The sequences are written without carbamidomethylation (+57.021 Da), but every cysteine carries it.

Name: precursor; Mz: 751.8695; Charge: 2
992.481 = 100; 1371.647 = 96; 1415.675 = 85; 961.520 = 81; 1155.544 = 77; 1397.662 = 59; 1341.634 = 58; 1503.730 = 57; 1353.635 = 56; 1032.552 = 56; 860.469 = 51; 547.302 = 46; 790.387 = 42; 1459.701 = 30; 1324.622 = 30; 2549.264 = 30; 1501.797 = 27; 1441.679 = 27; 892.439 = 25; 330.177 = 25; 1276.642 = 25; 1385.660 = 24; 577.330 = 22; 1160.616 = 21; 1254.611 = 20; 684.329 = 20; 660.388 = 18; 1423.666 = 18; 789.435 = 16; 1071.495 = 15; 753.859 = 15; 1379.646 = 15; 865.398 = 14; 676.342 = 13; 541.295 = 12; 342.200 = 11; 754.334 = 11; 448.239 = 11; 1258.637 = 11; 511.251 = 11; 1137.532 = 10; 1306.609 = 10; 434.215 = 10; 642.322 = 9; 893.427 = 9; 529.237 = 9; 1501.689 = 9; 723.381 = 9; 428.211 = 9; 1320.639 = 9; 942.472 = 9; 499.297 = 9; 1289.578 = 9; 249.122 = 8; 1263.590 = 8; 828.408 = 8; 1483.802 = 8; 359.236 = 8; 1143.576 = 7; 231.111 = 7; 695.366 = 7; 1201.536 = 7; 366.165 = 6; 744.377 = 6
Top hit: FTVYTTNELQMR (0.99)
Modified residues: none
Calculated mass: 1501.7235 Da
Bond coverage: 7 of 11
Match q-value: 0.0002
Protein match: Sperm acrosome membrane-associated protein 1 (Spaca1, Q9DA48)
Measured neutral mass: 1501.724 Da
Fragment annotation:
231.111	b2-H2O
249.122	b2
330.177	b3-H2O
366.165	int. YTT
434.215	y3
511.251	b4
547.302	y4
676.342	y5
790.387	y6
992.481	y8
1137.532	y9-H2O
1155.544	y9
1254.611	y10

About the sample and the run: The sample comes from Mus musculus. The protein sample was treated with trypsin for digestion. Recorded on timsTOF Pro. Fragment m/z values are singly charged equivalents where a charge could be assigned, and as recorded otherwise.